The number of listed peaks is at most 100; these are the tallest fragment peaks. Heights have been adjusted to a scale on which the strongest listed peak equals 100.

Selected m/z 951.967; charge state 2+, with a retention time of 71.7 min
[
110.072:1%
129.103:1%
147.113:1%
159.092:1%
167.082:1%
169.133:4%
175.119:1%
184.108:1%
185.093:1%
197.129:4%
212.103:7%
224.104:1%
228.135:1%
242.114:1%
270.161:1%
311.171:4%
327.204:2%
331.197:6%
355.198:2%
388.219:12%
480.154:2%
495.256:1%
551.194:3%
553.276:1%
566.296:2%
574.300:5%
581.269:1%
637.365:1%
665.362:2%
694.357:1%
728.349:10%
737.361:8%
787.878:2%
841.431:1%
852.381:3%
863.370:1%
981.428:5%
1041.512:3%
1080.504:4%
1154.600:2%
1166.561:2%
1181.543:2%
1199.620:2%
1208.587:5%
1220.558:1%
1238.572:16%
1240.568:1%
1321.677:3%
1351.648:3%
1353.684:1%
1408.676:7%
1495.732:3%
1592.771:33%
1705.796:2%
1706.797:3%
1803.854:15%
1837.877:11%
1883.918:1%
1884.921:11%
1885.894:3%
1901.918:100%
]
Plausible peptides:
1. VPNPSGLGTVEDYWGPSK, probability 99%
Calculated monoisotopic mass: 1901.9159 Da
Explained intensity: 48%
Backbone bonds with an ion: 15 of 17
Measured neutral mass: 1901.919 Da
Order taken from the database: P4-S5, P16-S17
Peaks accounted for: 129.103 y1-18 | 147.113 y1 | 159.092 immonium W | 167.082 internal PS-18 | 169.133 a2 | 184.108 internal PN-28 | 185.093 internal PS | 197.129 b2 | 212.103 internal PN | 224.104 internal PSG-18 | 242.114 internal PSG | 311.171 b3 | 331.197 y3 | 355.198 internal PSGL | 388.219 y4 | 495.256 b5 | 566.296 internal PNPSGL | 574.300 y5 | 637.365 a7 | 665.362 b7 | 737.361 y6 | 787.878 y15-18^2+ | 852.381 y7 | 981.428 y8 | 1080.504 y9 | 1166.561 b12 | 1181.543 y10 | 1220.558 y11-18 | 1238.572 y11 | 1351.648 y12 | 1408.676 y13 | 1592.771 y15 | 1706.797 y16 | 1803.854 y17
Likely also present: NLSEHLTEASQFLQER (2+, m/z 951.47): 175.119 y1 | 228.135 b2 | 581.269 b5 | 694.357 b6 | 1208.587 y10 | 1321.677 y11

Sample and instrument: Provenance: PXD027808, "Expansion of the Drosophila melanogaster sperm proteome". Organism: Drosophila melanogaster. Experimental condition: strain: w1118; material: sperm from seminal vesicles; time: 7 days old; medium: cornmeal medium. Digestion enzyme: trypsin. Recorded on Q Exactive.